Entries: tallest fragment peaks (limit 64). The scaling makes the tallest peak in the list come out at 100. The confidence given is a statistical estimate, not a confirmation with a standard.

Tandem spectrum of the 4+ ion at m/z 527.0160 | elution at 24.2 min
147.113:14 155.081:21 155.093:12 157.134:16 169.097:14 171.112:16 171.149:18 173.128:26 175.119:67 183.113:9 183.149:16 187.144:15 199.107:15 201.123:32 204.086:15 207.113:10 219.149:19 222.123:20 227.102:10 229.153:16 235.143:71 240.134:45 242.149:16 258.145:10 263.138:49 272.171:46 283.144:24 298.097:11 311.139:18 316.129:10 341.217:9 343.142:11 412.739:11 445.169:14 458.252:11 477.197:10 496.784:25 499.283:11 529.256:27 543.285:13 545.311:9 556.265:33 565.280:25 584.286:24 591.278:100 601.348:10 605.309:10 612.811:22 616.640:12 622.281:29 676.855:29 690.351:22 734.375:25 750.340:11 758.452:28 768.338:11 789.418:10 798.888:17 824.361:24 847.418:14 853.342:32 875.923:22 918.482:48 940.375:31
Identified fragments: 175.119 is y1 +R, 458.252 is y3 +PW, 556.265 is y8++, 612.811 is y9++ +L, 676.855 is y10++ +K, 734.375 is y11++ +D, 798.888 is y12++ +E, 847.418 is y13++ +P, 565.280 is y13+++, 875.923 is y14++ +G, 584.286 is y14+++, 616.640 is y15+++ +P, 258.145 is b2 +EK, 240.134 is b2-H2O, 169.097 is b3-H2O++
Likeliest peptide: EKPGPEDKLHEQCRPWR (99%)
Chemical formula: C91H141N29O27S
Calculated mass: 2104.0272 Da
Precursor mass error: +3.6 ppm
Share of listed intensity explained: 26%
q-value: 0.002
Protein match: Folate receptor alpha (FOLR1, P15328)
Residues: 45-61
Measured neutral mass: 2104.035 Da
Order taken from the database: E1-K2, H10-R14, P15-W16

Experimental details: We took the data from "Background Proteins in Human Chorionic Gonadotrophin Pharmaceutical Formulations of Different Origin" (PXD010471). Sample species: Homo sapiens. The sample was digested using trypsin. The instrument was Q Exactive, and the fragmentation method was HCD.